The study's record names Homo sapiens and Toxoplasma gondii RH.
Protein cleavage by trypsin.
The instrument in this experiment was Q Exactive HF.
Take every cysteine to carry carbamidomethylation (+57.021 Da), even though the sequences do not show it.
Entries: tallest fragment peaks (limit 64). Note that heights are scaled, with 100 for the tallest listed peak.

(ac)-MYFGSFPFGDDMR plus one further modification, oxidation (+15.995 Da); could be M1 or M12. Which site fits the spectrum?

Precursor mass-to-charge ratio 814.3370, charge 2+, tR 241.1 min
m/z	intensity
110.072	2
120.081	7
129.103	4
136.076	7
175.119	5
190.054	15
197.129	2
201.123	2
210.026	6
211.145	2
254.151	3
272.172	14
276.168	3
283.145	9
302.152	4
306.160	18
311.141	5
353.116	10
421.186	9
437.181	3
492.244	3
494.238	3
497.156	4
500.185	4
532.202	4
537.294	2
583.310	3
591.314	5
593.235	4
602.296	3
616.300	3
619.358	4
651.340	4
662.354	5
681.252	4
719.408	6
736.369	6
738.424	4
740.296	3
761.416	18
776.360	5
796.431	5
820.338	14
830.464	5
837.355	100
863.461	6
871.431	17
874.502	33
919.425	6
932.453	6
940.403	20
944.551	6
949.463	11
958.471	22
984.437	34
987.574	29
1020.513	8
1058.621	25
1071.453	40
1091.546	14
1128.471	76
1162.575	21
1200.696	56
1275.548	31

M1 fits y7 at 837.355, y9 at 1071.453 and y10 at 1128.471; the alternative, M12, fails to. The modified site is M1, giving (ac)-M(ox)YFGSFPFGDDMR.

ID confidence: 99%
Fragment ions: 175.119 is y1 | 306.160 is y2 | 421.186 is y3 | 593.235 is y5 | 740.296 is y6 | 837.355 is y7 | 1071.453 is y9 | 1128.471 is y10 | 1275.548 is y11 | 190.054 is b1 | 353.116 is b2 | 500.185 is b3 | 820.338 is y7-NH3 | 283.145 is internal-YF-CO | 302.152 is internal-PFG | 311.141 is internal-YF | 532.202 is internal-PFGDD | 120.081 is F immonium | 136.076 is Y immonium